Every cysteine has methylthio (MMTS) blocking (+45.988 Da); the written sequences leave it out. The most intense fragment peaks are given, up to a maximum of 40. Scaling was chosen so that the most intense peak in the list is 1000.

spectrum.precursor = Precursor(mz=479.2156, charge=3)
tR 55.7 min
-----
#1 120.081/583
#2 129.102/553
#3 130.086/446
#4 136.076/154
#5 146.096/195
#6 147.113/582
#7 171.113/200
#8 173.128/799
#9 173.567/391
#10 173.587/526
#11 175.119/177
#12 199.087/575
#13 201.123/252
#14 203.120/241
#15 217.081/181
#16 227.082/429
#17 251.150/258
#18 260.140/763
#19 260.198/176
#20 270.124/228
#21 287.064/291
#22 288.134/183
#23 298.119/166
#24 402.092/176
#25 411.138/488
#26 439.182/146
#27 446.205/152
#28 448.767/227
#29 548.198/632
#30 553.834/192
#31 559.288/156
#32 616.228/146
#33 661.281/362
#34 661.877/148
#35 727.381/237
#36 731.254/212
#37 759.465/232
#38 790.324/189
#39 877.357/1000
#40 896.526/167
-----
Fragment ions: y1-18 at 129.102, y1-17 at 130.086, immonium Y at 136.076, y1 at 147.113, y6^2 at 439.182, b4 at 446.205, b5 at 559.288, y6 at 877.357
Likeliest peptide: SSRDLICYCRK
Estimated probability: 0.90
Alternatives: nothing close
PTMs: only the fixed ones; Mass error: +0.7 ppm; Matched intensity: 24%; Observed mass: 1434.625 Da; Residues the ladder does not order: S1-D4, I6-R10

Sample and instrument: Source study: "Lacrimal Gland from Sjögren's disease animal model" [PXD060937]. The sample was taken from Mus musculus. Sample conditions: material: lacrimal gland; strain: NOR/LtJ (NOD-derived); health: Sjögren's disease model (dry eye); time: 38 weeks of age; extract: urea lysate, S-Trap tryptic digest. Protease: trypsin. Fragmentation: HCD; instrument: Orbitrap Fusion ETD.